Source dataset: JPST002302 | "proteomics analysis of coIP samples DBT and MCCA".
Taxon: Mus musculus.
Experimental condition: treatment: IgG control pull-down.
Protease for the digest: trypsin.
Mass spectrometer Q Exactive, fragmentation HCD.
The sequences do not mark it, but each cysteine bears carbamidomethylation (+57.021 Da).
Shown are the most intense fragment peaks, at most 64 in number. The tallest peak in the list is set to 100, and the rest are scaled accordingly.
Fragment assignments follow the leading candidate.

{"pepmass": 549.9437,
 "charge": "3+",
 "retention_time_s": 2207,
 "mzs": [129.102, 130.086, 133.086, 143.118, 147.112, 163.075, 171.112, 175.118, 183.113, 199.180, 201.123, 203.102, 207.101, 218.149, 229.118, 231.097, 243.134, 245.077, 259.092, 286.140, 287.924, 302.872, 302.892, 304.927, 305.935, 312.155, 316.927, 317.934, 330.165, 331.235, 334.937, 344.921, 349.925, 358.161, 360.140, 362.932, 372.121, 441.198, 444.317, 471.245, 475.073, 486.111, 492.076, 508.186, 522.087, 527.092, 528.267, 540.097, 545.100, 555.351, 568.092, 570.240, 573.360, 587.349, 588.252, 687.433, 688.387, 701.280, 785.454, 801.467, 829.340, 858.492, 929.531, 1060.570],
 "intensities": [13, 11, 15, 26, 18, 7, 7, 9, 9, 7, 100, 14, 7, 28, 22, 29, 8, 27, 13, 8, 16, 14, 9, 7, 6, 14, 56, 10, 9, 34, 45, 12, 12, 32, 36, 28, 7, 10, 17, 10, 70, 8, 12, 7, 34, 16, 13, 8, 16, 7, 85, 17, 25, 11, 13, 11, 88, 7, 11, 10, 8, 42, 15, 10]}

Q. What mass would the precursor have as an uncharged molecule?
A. 1646.809 Da, calculated as (m/z − 1.00728) × 3.

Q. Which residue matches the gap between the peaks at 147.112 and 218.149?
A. The separation is 71.037, consistent with alanine (A) at residue mass 71.037.

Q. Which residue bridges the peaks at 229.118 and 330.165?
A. Gap 101.047: threonine (T), residue mass 101.048.

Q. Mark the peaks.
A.
129.10 y1-H2O+
130.09 y1-NH3+
147.11 y1+
201.12 a2+
218.15 y2+
229.12 b2+
286.14 internal GLD
312.16 b3-H2O+
330.17 b3+
331.24 y3+
358.16 internal LDE
360.14 internal TEE
441.20 b4-H2O+
444.32 y4+
471.25 internal LDEI
555.35 y5-H2O+
570.24 b5-H2O+
573.36 y5+
588.25 b5+
688.39 y6+
701.28 b6-H2O+
801.47 y7+
829.34 b8-H2O+
858.49 y8+
929.53 y9+
1060.57 y10+

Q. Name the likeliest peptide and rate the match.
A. N[Deamidated]LTEEMAGLDEIIAK
How sure: very high, 99%

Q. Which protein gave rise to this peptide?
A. Myosin-6 (Myh6, Q02566), residues 979 to 993.

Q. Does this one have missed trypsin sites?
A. Missed cleavages: none.

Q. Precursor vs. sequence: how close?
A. Calculation gives m/z 549.9430, hence an error of +1.2 ppm.